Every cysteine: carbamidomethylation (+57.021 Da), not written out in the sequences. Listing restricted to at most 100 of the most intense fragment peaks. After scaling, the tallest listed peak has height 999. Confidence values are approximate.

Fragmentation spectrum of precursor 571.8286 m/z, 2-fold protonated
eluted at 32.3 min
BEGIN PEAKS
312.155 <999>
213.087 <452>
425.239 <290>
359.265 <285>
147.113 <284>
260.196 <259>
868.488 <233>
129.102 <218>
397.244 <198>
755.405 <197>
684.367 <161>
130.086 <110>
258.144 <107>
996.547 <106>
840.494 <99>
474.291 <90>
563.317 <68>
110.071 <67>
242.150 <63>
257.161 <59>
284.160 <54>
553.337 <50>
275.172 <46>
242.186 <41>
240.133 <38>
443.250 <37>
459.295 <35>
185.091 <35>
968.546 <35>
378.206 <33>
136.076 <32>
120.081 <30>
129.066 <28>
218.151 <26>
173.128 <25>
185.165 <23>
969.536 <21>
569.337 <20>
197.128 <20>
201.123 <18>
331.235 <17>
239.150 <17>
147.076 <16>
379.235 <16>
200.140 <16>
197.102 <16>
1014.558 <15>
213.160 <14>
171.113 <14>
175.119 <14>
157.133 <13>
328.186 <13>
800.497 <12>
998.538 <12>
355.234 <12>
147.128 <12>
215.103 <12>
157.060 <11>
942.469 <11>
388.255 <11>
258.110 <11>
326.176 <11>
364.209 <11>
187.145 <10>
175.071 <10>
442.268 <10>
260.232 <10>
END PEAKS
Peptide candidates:
  GREILDALQK - 99%
Modifications: none; Molecular formula: C49H87N15O16; Mass error: -2.5 ppm; Intensity explained: 35%; Cleavages seen: 5 of 9; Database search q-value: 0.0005; Protein match: Nesprin-1 (Syne1, Q6ZWR6); Protein's organism: Mus musculus; Neutral mass: 1141.643 Da
Fragment annotation:
147.113 → y1
868.488 → b8
129.102 → y1-H2O
755.405 → b7
684.367 → b6
130.086 → y1-NH3
258.144 → y2-NH3
996.547 → b9
840.494 → a8
563.317 → parent-NH3 2+
257.161 → y2-H2O
275.172 → y2
459.295 → y4
968.546 → a9
378.206 → b7 2+
569.337 → b5
197.102 → b2-NH3
388.255 → y3
442.268 → y4-NH3

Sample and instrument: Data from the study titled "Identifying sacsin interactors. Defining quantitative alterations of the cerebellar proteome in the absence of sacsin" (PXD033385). Species in the dataset: Homo sapiens and Mus musculus. Conditions of this sample: strain: C57BL/6; material: cerebellum; genotype: Sacs knockout; extract: whole tissue lysate (8 M urea); method: Orbitrap Exploris 480. Peptides were generated by digestion with trypsin. The fragments were produced by HCD.